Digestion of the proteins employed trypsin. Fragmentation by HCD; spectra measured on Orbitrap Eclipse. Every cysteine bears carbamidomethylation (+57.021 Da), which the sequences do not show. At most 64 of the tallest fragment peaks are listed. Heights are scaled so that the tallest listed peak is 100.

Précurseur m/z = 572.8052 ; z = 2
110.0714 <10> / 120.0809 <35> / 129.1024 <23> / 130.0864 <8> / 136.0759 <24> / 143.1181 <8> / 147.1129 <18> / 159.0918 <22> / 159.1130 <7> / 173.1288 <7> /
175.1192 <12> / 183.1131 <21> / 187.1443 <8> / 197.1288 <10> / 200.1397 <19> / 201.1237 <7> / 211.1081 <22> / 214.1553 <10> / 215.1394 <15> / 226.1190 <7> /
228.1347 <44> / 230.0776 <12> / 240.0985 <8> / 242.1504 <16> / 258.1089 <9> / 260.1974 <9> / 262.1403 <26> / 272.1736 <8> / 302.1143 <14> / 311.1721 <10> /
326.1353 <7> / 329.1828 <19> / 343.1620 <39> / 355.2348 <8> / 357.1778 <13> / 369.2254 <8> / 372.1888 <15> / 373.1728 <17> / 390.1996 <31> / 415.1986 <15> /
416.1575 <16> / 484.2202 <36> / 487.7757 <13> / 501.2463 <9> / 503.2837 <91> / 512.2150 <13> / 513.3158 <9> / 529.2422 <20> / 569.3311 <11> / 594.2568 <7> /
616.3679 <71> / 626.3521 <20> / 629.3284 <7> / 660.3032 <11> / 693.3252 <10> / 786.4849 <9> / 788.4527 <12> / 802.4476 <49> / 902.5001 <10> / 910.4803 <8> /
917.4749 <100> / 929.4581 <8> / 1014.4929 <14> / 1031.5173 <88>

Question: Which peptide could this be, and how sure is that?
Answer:
#1 INDWILQDK | very strong

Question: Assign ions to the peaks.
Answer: 129.1024 -> y(1)-H2O+, 130.0864 -> y(1)-NH3+, 147.1129 -> y(1)+, 159.0918 -> imm. W, 200.1397 -> a(2)+, 211.1081 -> b(2)-NH3+, 214.1553 -> LQ-CO internal, 228.1347 -> b(2)+, 230.0776 -> ND internal, 242.1504 -> LQ internal, 262.1403 -> y(2)+, 302.1143 -> DW internal, 326.1353 -> b(3)-NH3+, 343.1620 -> b(3)+, 355.2348 -> ILQ internal, 357.1778 -> LQD internal, 372.1888 -> y(3)-H2O+, 373.1728 -> y(3)-NH3+, 390.1996 -> y(3)+, 415.1986 -> DWI internal, 416.1575 -> NDW internal, 501.2463 -> a(4)+, 503.2837 -> y(4)+, 512.2150 -> b(4)-NH3+, 529.2422 -> b(4)+, 616.3679 -> y(5)+, 802.4476 -> y(6)+, 917.4749 -> y(7)+, 1014.4929 -> y(8)-NH3+, 1031.5173 -> y(8)+

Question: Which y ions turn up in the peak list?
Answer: y1, y2, y3, y4, y5, y6, y7 and y8.

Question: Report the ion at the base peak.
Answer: The signal at m/z 917.4749 is annotated y(7)+: the last 7 residues (DWILQDK), charge 1+.